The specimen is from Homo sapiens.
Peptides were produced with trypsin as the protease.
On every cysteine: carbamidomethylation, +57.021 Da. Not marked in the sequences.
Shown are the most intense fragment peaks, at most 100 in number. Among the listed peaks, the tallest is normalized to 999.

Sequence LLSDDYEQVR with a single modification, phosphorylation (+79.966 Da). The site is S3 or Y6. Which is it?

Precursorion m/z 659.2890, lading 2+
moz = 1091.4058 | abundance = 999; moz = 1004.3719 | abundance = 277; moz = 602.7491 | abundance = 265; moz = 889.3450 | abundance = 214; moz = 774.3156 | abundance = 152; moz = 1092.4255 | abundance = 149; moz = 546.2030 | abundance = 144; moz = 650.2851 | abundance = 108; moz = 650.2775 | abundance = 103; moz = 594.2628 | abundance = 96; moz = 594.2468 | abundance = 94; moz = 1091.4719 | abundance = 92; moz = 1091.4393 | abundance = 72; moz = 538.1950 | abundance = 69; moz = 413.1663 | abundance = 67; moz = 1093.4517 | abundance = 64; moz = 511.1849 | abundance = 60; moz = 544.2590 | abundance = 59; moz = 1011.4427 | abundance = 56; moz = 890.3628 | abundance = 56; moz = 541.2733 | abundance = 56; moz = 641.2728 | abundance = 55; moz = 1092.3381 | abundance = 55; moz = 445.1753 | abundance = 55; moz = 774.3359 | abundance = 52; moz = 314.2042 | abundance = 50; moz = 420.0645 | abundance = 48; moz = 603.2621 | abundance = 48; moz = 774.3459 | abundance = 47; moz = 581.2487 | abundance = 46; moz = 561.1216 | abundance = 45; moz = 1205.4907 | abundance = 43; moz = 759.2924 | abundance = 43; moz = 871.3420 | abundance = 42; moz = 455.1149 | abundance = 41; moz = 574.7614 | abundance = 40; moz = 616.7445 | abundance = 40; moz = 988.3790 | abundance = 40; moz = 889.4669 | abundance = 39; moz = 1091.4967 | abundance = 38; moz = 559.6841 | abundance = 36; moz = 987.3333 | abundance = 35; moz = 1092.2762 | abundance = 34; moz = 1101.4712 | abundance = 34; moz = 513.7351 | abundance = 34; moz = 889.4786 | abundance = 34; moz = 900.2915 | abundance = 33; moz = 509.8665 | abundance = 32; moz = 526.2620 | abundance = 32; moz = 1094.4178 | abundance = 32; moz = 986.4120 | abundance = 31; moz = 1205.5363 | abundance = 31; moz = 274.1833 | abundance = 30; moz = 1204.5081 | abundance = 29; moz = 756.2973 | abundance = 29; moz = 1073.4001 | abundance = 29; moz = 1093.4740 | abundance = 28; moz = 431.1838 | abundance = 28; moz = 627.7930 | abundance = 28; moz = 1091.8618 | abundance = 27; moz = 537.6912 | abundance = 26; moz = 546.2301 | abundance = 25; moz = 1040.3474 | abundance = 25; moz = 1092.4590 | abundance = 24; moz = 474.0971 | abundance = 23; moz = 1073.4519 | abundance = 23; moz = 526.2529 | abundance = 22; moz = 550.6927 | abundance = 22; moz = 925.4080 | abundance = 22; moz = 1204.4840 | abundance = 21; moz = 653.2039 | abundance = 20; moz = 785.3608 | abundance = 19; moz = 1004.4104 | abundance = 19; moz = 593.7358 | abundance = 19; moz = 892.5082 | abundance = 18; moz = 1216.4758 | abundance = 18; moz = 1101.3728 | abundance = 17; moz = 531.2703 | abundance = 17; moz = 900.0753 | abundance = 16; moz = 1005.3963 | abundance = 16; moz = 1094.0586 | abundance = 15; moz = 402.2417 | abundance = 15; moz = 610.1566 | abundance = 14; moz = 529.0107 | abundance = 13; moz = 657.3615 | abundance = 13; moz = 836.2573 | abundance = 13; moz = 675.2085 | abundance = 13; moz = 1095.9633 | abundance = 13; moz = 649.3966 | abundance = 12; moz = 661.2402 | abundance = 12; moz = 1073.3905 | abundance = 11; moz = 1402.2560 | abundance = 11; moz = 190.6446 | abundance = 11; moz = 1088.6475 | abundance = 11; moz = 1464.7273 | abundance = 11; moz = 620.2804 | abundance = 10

Take y5 at 774.3156, y6 at 889.3450 and y7 at 1004.3719: this evidence fits Y6 and not S3. Y6 is the modified position, so the peptide reads LLSDDY(+79.97)EQVR.

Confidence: 0.99
Peak labels: y2 = 274.18, y3 = 402.24, y5 = 774.32, y6 = 889.35, y6 2+ = 445.18, y7 = 1004.37, y8 = 1091.41, y8 2+ = 546.20, y9 = 1204.48, y9 2+ = 602.75, b3 = 314.20, b5 = 544.26, y5-H2O = 756.30, y6-H2O = 871.34, y7-NH3 = 987.33, y8-H2O = 1073.39, y8-NH3 2+ = 537.69, y9-H2O 2+ = 593.74, b5-H2O = 526.25, precursor-H2O 2+ = 650.29, internal SDDY(+79.97) = 561.12